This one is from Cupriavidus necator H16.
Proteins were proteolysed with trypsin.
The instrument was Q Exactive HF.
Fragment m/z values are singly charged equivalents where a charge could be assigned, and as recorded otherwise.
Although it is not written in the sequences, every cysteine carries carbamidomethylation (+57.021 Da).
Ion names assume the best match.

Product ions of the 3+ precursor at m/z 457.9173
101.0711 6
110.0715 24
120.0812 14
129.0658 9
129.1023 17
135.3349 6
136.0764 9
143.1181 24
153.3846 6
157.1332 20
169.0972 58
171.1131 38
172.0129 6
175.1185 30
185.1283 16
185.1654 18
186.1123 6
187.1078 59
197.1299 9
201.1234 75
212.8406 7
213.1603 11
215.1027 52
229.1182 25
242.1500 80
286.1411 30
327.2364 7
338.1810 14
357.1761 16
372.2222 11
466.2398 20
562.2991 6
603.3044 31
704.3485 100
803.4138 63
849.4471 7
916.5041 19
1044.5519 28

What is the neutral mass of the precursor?
1370.730 Da, obtained as 3 × (m/z − 1.00728).

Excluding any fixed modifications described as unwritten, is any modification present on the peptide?
None.

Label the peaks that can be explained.
- y1 +R, 175.1185
- y2 +Y, 338.1810
- y3 +Q, 466.2398
- y4 +H, 603.3044
- y5 +T, 704.3485
- y6 +V, 803.4138
- y7 +L, 916.5041
- y9 +GA, 1044.5519
- b2 +VD, 215.1027
- a2, 187.1078
- int GA, 129.0658
- int LG-CO, 143.1181
- int AL-CO, 157.1332
- int LG, 171.1131
- int AL, 185.1283
- int LV-CO, 185.1654
- int VT, 201.1234
- int LV, 213.1603
- int DL, 229.1182
- int LGA, 242.1500
- int DLG, 286.1411
- int DLGA, 357.1761
- immonium Q, 101.0711
- immonium H, 110.0715
- immonium Y, 136.0764

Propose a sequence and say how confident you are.
1) VDLGALVTHQYR: near certain, 99%